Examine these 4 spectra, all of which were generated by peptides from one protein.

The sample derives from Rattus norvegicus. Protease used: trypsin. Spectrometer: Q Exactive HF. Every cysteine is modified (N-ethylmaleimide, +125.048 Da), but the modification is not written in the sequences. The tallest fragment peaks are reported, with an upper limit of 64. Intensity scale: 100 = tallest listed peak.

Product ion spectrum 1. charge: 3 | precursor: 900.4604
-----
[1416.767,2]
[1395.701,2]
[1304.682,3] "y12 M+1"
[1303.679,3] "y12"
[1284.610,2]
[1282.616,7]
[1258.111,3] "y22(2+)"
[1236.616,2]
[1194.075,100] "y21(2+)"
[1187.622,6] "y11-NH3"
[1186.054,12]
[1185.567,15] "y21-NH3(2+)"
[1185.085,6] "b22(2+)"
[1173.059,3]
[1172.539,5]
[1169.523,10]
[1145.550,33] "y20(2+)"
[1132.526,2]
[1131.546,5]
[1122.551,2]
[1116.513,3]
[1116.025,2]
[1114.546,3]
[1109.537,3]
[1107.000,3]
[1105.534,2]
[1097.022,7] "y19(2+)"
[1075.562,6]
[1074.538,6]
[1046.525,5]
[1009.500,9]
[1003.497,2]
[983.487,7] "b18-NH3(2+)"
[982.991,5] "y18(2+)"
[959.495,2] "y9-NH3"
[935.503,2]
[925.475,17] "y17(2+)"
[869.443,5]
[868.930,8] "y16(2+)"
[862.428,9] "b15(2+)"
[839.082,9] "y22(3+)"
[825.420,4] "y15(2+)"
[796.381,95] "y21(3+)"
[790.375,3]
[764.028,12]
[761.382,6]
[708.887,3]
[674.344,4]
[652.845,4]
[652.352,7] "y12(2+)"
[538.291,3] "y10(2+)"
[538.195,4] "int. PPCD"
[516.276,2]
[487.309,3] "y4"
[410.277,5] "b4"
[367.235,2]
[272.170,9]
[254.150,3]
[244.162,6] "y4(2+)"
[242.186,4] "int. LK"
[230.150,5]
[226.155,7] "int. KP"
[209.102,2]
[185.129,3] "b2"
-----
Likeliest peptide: ALKPPCDLSMQSVEVTGTTEGVRR, probability 90%

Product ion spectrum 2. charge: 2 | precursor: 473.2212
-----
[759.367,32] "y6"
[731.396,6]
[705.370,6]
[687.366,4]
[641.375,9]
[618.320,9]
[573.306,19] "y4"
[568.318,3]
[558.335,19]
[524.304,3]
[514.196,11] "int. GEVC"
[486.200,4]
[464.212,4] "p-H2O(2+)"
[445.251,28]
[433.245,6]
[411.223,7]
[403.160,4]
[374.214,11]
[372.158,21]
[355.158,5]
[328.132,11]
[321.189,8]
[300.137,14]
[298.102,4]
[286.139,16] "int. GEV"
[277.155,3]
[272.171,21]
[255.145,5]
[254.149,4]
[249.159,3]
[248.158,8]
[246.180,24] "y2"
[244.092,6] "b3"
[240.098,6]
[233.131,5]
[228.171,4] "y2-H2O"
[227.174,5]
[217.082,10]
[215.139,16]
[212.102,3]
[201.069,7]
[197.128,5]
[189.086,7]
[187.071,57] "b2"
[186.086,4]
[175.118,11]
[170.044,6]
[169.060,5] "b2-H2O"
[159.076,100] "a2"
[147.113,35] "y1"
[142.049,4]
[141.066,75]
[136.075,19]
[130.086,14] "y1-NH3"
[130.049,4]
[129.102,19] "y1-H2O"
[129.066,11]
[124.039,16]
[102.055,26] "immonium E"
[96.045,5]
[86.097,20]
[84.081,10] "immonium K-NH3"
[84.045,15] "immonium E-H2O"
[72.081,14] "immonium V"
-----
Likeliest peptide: GEGEVCVK, probability 95%

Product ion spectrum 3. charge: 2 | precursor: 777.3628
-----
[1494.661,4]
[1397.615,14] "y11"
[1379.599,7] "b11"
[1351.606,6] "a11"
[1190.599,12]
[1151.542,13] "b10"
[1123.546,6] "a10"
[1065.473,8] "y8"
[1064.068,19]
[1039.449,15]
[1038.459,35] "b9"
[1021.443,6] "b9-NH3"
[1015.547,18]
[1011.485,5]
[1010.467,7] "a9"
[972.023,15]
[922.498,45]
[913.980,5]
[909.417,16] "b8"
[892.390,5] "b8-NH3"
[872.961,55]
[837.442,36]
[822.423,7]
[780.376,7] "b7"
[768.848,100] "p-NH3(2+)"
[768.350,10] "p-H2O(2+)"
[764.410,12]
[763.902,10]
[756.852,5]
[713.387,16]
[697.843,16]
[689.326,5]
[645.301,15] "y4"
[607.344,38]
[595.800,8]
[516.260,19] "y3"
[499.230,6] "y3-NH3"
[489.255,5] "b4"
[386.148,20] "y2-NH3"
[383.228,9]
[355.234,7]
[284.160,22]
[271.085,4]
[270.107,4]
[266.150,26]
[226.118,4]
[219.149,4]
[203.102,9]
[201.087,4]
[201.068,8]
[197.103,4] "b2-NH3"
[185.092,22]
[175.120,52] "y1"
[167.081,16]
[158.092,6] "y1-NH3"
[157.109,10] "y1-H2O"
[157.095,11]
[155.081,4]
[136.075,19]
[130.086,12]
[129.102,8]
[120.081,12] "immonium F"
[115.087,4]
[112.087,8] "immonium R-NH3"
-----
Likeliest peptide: RGFQGSFEELCR, probability 99%

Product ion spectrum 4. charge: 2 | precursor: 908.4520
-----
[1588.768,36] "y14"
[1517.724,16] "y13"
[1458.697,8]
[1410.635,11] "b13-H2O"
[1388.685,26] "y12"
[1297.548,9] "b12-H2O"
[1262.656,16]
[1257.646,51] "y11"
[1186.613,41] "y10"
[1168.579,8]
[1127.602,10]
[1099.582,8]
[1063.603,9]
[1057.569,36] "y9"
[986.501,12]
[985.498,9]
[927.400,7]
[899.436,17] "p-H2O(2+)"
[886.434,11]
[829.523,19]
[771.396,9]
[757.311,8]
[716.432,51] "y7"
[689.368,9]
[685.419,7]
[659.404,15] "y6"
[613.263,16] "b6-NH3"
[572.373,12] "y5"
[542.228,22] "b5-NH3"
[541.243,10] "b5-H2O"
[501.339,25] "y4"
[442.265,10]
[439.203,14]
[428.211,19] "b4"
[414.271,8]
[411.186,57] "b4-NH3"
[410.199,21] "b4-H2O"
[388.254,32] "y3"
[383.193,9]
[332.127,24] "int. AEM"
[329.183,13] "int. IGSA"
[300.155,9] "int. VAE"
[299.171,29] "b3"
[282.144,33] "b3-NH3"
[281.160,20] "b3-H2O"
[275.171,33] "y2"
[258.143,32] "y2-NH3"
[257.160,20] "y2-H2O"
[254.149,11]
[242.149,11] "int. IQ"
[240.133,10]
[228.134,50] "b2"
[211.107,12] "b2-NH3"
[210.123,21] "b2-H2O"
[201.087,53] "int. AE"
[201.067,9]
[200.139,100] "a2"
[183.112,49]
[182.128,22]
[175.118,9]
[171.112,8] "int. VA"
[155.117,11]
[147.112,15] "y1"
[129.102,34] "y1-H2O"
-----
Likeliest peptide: QVAEMAECIGSALIQK, probability 99%

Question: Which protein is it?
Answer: Long-chain-fatty-acid--CoA ligase 1 (Acsl1, P18163).

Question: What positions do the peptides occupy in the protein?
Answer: ALKPPCDLSMQSVEVTGTTEGVRR (50-73), QVAEMAECIGSALIQK (126-141), GEGEVCVK (505-512), RGFQGSFEELCR (616-627).

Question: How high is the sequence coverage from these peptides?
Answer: Coverage = 60/699 residues = 9%.